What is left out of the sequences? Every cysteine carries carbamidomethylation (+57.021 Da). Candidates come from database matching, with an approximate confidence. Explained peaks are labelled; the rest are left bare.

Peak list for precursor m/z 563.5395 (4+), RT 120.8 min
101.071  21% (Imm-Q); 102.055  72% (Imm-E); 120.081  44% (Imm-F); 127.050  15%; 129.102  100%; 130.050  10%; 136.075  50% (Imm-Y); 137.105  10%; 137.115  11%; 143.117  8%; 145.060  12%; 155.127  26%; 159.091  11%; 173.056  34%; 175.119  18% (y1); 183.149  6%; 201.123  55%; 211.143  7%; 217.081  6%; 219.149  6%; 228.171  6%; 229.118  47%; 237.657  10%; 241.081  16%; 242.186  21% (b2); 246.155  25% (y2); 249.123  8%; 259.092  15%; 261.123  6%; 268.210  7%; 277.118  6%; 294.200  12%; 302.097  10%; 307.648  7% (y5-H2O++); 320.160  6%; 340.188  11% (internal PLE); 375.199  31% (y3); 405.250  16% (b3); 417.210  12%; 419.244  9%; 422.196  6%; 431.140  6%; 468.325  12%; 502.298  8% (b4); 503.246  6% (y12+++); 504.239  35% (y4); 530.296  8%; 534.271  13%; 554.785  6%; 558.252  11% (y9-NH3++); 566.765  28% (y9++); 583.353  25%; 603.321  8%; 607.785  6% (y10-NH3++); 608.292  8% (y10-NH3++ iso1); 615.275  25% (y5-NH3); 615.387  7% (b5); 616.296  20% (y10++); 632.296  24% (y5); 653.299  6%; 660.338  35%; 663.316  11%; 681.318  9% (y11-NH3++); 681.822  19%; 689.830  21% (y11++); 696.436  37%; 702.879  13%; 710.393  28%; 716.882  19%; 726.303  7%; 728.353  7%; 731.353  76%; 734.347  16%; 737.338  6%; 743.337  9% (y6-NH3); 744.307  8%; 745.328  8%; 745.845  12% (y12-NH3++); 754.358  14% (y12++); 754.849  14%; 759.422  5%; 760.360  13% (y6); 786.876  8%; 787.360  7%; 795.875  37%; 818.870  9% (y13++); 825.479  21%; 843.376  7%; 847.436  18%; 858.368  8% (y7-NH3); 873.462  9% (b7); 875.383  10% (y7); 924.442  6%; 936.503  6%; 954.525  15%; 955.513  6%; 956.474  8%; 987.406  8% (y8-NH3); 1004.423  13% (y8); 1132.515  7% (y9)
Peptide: LKYPLEEFVKEN(+0.98)QQEEAR
P(correct): 0.90
Could also be: LKYPLEEFVKENQ(+0.98)QEEAR [0.05]
The fragments leave the site open.
PTMs: deamidation on N12
Calculated monoisotopic mass: 2250.1168 Da
Backbone bonds with an ion: 16 of 17
Species: Homo sapiens
Order not shown by the fragments: L1-K2

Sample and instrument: The sample was obtained from Homo sapiens. Recorded for this sample: material: prostate tissue (FFPE radical prostatectomy); extract: whole cell protein extract, SAX fractionated; method: Super-SILAC spike-in reference, Q Exactive. For digestion, trypsin was used. Note that fragmentation was by HCD.